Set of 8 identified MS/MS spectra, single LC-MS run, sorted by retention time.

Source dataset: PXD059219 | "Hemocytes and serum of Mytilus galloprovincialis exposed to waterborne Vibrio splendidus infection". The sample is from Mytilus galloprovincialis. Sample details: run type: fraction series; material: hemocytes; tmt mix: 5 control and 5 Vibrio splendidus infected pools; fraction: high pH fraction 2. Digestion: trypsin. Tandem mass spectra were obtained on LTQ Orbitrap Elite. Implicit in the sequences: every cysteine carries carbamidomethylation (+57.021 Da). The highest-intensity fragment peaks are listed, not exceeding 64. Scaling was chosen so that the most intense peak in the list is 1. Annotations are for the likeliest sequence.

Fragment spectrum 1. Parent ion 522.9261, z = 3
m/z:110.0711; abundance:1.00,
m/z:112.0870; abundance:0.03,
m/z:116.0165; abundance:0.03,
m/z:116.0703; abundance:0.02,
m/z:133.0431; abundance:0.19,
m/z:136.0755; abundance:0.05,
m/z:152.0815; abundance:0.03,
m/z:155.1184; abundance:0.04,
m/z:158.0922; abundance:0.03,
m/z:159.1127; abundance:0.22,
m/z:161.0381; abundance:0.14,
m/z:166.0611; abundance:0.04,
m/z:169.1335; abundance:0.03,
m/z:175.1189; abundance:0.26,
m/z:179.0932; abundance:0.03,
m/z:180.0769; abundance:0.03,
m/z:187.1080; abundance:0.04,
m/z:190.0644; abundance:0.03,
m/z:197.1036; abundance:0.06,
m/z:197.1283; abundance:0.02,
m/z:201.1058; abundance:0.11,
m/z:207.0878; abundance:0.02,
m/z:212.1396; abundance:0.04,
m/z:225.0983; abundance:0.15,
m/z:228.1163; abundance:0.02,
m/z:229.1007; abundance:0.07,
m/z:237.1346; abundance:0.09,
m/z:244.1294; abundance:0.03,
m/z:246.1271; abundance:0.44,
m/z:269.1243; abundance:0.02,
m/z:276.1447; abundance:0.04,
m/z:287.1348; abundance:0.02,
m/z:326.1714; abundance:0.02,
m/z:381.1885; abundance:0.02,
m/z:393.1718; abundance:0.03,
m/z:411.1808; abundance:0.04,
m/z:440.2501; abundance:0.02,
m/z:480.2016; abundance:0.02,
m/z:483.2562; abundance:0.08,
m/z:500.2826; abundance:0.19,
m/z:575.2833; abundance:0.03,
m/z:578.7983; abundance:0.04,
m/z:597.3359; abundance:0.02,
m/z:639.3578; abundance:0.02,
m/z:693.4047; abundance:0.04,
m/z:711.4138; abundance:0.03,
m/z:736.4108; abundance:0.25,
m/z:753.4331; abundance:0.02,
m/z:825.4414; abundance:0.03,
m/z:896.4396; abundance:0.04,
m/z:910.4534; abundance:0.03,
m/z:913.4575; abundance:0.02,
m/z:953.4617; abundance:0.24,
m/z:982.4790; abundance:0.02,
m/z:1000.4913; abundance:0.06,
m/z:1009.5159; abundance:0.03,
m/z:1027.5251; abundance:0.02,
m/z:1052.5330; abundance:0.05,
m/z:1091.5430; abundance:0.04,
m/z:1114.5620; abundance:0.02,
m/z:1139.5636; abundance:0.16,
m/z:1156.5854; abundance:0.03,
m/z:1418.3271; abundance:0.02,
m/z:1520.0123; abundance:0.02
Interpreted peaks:
175.12: y1
500.28: y4
753.43: y6
1156.59: y10
578.80: y10^2
411.18: b3
158.09: y1-NH3
287.13: y2-NH3
483.26: y4-NH3
639.36: y5-NH3
736.41: y6-NH3
896.44: y7-NH3
953.46: y8-NH3
1052.53: y9-NH3
1139.56: y10-NH3
393.17: b3-H2O
480.20: b4-H2O
133.04: a1
246.13: a2
159.11: int(SV-CO)
169.13: int(PV-CO)
187.11: int(SV)
197.10: int(HS-CO)
197.13: int(PV)
207.09: int(HS-H2O)
225.10: int(HS)
244.13: int(SVG)
326.17: int(PVE)
381.19: int(HSVG)
110.07: imm H
112.09: imm R-NH3
Possible peptides:
- CIHSVGCPRPVER, 90%
Modifications: only the fixed ones; Precursor mass error: +0.6 ppm; Protein: phosphoenolpyruvate carboxykinase (GTP) (MGAL_10B018446, A0A8B6CG53); Residues whose order the peaks leave open: C1-H3, S4-C7, P8-R9, P10-E12

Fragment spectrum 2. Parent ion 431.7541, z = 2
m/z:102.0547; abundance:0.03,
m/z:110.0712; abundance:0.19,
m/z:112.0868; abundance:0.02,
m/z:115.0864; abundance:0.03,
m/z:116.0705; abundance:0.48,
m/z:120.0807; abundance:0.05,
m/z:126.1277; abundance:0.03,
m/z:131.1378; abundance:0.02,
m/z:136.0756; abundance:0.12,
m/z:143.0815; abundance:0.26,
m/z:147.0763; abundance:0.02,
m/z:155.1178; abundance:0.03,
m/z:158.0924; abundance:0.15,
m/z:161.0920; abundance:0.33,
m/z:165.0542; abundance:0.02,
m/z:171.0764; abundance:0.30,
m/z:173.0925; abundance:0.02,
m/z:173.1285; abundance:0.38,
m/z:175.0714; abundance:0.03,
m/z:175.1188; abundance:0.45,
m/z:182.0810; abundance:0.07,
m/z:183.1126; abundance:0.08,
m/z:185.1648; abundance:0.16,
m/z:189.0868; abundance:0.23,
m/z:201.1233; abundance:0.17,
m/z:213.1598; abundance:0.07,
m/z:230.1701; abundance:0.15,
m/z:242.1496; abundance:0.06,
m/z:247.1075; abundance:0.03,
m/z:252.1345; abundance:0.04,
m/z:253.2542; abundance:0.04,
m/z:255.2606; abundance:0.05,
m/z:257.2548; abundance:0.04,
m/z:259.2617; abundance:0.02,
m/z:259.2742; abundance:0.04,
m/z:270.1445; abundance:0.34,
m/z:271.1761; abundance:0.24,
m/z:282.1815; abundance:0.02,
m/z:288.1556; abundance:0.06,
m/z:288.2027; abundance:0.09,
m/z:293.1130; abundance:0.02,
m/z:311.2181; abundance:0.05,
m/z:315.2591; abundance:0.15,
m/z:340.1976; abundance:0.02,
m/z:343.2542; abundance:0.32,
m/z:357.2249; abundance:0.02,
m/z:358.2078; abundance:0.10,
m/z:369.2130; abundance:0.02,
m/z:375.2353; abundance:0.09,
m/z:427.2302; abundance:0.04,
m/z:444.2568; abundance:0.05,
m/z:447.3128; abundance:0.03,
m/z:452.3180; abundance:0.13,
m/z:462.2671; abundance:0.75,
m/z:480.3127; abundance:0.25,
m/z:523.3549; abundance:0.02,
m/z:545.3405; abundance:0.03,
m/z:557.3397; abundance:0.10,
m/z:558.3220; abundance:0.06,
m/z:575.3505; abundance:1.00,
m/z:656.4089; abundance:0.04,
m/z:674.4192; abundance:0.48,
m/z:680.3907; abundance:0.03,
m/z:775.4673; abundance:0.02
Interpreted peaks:
175.12: y1
288.20: y2
375.24: y3
462.27: y4
575.35: y5
674.42: y6
775.47: y7
189.09: b2
288.16: b3
158.09: y1-NH3
271.18: y2-NH3
357.22: y3-H2O
358.21: y3-NH3
444.26: y4-H2O
557.34: y5-H2O
558.32: y5-NH3
656.41: y6-H2O
171.08: b2-H2O
270.14: b3-H2O
161.09: a2
147.08: int(SS-CO)
173.13: int(TV-CO)
175.07: int(SS)
183.11: int(TV-H2O)
185.16: int(VL-CO)
201.12: int(TV)
213.16: int(VL)
112.09: imm R-NH3
Possible peptides:
- STVLSSLR, 99%
Modifications: none; Precursor mass error: +1.9 ppm; Residues whose order the peaks leave open: none

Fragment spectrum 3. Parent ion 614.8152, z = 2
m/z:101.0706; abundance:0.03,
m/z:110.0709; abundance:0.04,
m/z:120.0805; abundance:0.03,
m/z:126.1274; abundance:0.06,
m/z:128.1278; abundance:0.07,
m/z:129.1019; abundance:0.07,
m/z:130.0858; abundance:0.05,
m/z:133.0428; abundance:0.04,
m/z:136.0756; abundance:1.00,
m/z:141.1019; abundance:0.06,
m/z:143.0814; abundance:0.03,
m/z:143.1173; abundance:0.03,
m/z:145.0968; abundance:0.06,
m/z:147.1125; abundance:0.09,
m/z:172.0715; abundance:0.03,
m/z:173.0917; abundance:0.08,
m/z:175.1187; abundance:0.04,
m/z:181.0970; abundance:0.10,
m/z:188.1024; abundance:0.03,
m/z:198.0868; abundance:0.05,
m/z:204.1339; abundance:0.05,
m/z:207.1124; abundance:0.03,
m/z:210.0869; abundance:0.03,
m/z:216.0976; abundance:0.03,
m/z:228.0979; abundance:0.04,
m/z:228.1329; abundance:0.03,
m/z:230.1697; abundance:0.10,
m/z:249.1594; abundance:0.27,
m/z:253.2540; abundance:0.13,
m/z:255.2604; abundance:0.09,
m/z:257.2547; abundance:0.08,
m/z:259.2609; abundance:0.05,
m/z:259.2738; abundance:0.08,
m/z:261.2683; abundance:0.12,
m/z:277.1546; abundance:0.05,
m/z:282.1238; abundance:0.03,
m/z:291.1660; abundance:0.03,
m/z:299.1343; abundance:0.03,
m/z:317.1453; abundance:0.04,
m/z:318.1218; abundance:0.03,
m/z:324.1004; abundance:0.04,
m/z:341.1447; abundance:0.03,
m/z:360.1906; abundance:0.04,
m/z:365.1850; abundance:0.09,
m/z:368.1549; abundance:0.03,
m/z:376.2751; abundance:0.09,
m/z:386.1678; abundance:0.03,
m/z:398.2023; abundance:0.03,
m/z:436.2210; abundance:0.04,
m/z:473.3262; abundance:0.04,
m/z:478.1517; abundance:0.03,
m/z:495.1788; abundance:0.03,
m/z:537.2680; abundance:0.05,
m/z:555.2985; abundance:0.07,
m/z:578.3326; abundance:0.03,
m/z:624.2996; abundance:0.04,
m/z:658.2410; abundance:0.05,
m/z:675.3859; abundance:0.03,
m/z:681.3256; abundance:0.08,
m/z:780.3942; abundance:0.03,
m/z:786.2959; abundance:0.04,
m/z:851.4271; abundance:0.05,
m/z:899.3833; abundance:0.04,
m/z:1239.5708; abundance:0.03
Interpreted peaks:
147.11: y1
365.19: y3
436.22: y4
537.27: y5
624.30: y6
681.33: y7
780.39: y8
851.43: y9
277.15: b2
129.10: y1-H2O
130.09: y1-NH3
360.19: b3-H2O
249.16: a2
145.10: int(TA-CO)
173.09: int(TA)
228.13: int(AVG)
317.15: int(GSTA)
136.08: imm Y
Possible peptides:
- YLTAVGSTASMK, 99%
Modifications: none; Precursor mass error: -0.9 ppm; Residues whose order the peaks leave open: Y1-L2, S10-M11

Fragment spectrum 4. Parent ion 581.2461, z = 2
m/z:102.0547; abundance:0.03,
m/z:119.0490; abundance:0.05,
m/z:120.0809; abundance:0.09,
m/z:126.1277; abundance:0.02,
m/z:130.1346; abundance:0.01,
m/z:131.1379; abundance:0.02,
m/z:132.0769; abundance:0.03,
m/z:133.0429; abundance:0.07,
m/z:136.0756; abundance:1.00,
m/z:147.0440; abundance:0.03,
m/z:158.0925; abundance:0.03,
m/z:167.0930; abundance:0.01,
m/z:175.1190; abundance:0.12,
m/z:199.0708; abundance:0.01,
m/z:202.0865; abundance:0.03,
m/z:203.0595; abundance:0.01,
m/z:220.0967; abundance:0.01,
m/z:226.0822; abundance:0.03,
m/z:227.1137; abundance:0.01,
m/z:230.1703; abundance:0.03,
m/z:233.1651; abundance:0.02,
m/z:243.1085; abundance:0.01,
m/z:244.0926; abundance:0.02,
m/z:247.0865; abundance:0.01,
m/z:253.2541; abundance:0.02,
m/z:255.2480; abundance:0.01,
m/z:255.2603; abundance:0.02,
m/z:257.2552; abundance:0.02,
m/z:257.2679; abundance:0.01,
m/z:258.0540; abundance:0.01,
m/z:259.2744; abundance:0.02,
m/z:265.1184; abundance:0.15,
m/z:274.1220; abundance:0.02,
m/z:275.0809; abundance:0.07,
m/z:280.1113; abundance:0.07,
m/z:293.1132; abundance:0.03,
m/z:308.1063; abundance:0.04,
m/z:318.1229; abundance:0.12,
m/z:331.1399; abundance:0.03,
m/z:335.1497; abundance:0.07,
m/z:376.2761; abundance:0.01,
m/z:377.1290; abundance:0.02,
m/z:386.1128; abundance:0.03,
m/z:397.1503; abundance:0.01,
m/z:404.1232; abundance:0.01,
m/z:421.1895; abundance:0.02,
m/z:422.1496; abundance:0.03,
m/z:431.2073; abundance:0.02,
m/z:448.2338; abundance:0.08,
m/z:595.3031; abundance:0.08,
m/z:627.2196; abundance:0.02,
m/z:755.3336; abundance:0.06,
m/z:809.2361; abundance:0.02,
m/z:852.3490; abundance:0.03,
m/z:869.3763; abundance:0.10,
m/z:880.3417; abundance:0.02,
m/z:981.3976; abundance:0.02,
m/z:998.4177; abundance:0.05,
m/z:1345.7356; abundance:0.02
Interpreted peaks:
175.12: y1
335.15: y2
448.23: y3
595.30: y4
755.33: y5
869.38: y6
998.42: y7
293.11: b2
158.09: y1-NH3
318.12: y2-NH3
431.21: y3-NH3
852.35: y6-NH3
981.40: y7-NH3
265.12: a2
226.08: int(EN-H2O)
244.09: int(EN)
247.09: int(NC-CO)
274.12: int(LC)
275.08: int(NC)
280.11: int(CF-CO)
308.11: int(CF)
386.11: int(ENC-H2O)
404.12: int(ENC)
421.19: int(CFL)
422.15: int(NCF)
102.05: imm E
120.08: imm F
133.04: imm C(cam)
136.08: imm Y
Possible peptides:
- YENCFLCR, 99%
Modifications: only the fixed ones; Precursor mass error: +2.9 ppm; Protein: phosphoenolpyruvate carboxykinase (GTP) (MGAL_10B018446, A0A8B6CG53); Residues whose order the peaks leave open: none

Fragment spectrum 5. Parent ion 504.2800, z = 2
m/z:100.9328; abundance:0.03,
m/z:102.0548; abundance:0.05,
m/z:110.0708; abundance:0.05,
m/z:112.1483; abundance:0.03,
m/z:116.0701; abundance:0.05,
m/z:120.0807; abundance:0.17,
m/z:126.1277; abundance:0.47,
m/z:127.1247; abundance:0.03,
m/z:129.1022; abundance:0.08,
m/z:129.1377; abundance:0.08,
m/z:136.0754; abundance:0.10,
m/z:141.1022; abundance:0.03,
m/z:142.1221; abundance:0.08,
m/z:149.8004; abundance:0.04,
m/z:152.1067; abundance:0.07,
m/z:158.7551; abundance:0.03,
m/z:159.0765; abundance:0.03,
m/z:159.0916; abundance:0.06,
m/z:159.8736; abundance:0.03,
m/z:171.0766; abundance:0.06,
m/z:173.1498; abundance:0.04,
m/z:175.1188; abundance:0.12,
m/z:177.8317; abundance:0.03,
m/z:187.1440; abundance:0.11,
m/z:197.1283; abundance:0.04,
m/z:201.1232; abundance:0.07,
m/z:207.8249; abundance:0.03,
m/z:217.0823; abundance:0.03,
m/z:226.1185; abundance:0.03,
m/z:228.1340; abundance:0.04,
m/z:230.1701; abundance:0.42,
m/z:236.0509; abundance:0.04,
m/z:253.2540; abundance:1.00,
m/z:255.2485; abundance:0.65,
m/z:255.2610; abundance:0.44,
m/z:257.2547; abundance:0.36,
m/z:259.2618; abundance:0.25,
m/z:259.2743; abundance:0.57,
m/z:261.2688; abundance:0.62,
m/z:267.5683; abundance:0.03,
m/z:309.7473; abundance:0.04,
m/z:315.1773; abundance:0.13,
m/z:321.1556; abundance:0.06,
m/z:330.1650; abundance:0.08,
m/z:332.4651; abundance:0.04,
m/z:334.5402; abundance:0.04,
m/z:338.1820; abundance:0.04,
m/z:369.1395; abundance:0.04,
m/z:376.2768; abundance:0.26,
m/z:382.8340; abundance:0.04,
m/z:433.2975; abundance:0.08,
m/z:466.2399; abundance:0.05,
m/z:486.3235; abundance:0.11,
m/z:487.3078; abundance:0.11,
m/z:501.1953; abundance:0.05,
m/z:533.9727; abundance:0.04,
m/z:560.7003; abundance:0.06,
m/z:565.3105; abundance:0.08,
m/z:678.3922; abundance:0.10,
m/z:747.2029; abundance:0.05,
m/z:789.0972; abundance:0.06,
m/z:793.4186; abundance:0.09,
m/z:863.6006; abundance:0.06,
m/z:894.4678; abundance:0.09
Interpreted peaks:
175.12: y1
338.18: y2
466.24: y3
565.31: y4
678.39: y5
793.42: y6
894.47: y7
330.17: b3
321.16: y2-NH3
197.13: b2-H2O
187.14: a2
136.08: imm Y
Possible peptides:
- LTDLVQYR, 90%
Modifications: none; Precursor mass error: +0.7 ppm; Protein: Dipeptidyl-peptidase II (MGAL_10B077996, A0A8B6HK76); Residues whose order the peaks leave open: none

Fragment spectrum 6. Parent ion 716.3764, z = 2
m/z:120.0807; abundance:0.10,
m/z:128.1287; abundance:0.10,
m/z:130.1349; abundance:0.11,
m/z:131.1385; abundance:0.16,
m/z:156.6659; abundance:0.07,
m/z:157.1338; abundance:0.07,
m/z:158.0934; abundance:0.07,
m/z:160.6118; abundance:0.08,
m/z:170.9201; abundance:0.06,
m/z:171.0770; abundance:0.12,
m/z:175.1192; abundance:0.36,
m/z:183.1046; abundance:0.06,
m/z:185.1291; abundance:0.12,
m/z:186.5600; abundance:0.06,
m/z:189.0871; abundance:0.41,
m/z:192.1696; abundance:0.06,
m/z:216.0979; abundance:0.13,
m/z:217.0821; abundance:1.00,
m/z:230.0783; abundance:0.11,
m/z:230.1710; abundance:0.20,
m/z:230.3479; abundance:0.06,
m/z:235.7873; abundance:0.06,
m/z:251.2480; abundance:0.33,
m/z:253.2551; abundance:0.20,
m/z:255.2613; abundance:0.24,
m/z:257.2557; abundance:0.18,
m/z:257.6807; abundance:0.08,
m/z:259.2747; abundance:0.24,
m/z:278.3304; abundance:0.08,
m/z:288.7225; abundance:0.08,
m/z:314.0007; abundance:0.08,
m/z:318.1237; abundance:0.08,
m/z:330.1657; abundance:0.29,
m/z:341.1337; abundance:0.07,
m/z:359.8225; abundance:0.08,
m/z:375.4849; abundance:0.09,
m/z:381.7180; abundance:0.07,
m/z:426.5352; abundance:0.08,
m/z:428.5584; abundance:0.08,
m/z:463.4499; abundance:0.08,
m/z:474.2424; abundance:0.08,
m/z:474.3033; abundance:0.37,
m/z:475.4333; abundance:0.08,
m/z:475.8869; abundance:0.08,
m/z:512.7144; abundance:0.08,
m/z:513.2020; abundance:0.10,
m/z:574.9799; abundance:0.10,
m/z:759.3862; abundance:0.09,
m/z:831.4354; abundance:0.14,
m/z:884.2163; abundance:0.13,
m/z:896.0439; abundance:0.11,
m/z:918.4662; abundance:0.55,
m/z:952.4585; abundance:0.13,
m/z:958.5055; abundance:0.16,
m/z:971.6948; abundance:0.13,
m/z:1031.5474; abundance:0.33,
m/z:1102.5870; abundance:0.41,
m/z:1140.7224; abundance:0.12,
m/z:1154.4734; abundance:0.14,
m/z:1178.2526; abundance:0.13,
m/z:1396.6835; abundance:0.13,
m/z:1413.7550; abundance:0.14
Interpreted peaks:
175.12: y1
474.30: y4
831.44: y7
918.47: y8
1031.55: y9
1102.59: y10
217.08: b2
330.17: b3
158.09: y1-NH3
189.09: a2
157.13: int(IA-CO)
185.13: int(IA)
216.10: int(SQ)
230.08: int(ND)
Possible peptides:
- SEIALSQNDSIVR, 99%
Modifications: none; Precursor mass error: +1.2 ppm; Protein: Arp2/3 complex 41 kDa subunit (MGAL_10B001412, A0A8B6FA18); Residues whose order the peaks leave open: S1-E2, Q7-D9, S10-V12

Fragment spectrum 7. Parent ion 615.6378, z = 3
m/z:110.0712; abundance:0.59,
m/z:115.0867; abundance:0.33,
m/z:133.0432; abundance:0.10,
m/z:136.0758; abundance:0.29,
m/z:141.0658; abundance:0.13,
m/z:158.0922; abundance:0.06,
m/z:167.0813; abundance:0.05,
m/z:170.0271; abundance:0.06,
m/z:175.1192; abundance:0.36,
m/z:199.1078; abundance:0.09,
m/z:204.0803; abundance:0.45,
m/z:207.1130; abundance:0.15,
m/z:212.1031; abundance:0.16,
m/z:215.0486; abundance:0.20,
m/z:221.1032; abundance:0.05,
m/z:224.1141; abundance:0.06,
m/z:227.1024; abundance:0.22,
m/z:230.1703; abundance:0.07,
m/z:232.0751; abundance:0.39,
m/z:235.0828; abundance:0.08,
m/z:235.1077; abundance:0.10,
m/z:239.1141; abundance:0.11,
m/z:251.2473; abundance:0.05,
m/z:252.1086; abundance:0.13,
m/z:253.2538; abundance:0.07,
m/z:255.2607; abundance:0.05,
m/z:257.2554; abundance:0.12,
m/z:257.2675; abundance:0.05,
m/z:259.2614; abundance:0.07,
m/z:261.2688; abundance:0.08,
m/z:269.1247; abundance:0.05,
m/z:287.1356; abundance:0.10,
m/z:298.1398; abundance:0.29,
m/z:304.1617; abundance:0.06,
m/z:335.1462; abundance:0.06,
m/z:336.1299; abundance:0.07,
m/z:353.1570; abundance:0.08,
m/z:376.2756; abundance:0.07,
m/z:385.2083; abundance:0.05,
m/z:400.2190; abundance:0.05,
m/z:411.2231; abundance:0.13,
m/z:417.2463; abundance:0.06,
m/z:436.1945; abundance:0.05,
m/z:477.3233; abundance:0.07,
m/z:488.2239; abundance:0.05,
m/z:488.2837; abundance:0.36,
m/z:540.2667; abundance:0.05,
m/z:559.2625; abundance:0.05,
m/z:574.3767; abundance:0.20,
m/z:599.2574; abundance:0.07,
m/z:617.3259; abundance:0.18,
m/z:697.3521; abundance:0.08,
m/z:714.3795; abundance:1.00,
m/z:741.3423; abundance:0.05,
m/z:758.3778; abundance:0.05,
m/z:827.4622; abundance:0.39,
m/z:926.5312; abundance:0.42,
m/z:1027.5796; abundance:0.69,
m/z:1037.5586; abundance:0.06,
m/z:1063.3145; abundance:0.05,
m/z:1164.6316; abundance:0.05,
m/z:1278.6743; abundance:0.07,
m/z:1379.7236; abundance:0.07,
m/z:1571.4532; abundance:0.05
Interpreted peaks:
175.12: y1
304.16: y2
417.25: y3
488.28: y4
617.33: y5
714.38: y6
827.46: y7
926.53: y8
1027.58: y9
1164.63: y10
1278.67: y11
1379.72: y12
232.08: b2
158.09: y1-NH3
287.14: y2-NH3
400.22: y3-NH3
697.35: y6-NH3
204.08: a2
199.11: int(PE-CO)
207.11: int(AY-CO)
221.10: int(HT-H2O)
224.11: int(NH-CO)
227.10: int(PE)
235.11: int(AY)
239.11: int(HT)
252.11: int(NH)
298.14: int(PEA)
335.15: int(TNH-H2O)
353.16: int(TNH)
411.22: int(LPEA)
540.27: int(PEALE)
110.07: imm H
133.04: imm C(cam)
136.08: imm Y
Possible peptides:
- ACAYTNHTVLPEALER, 99%
Modifications: only the fixed ones; Precursor mass error: +1.6 ppm; Protein: Alpha-1,4 glucan phosphorylase (MGAL_10B047227, A0A8B6CW94); Residues whose order the peaks leave open: A1-C2, A3-Y4

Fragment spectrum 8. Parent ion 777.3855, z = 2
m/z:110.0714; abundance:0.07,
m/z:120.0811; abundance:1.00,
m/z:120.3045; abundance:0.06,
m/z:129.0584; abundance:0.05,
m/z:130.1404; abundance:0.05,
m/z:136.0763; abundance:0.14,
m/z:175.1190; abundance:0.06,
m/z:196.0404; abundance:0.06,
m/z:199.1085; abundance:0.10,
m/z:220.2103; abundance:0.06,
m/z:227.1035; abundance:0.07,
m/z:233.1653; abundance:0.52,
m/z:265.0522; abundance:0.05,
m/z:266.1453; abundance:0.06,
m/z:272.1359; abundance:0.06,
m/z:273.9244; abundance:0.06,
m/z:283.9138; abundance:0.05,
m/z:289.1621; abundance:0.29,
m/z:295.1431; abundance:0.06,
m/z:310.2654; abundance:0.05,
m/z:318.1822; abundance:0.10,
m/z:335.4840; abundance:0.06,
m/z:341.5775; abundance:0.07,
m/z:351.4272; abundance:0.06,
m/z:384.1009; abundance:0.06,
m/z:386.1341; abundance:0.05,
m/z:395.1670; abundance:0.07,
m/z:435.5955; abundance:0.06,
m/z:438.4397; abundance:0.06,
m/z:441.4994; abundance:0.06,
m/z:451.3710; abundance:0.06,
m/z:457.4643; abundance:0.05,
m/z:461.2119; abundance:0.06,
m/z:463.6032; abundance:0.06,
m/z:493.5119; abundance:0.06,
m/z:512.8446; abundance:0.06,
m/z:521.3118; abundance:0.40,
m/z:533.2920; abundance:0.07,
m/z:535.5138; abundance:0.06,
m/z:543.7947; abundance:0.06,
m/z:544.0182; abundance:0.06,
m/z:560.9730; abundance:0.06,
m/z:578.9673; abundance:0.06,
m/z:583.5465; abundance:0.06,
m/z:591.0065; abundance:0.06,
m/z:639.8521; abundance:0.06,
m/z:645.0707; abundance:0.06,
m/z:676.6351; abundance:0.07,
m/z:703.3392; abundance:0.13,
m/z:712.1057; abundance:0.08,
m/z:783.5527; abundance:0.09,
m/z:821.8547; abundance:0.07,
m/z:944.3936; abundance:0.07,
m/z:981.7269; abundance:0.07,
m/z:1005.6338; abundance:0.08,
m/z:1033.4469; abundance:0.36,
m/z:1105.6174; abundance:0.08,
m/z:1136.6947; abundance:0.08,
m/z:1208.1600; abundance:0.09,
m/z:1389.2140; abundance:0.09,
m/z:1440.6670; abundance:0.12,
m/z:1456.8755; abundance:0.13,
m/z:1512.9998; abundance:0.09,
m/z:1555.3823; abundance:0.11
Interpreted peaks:
175.12: y1
289.16: y2
461.21: y4
703.34: y6
1033.45: y10
1440.67: y13
521.31: b4
272.14: y2-NH3
233.17: a2
295.14: int(FF)
318.18: int(FIG)
120.08: imm F
Possible peptides:
- IFFIGASDLEGDNR, 90%
Modifications: none; Precursor mass error: +2.7 ppm; Protein: C-type lectin domain-containing protein (MGAL_10B040715, A0A8B6CUX6); Residues whose order the peaks leave open: F2-I4, G5-D8, L9-E10, G11-D12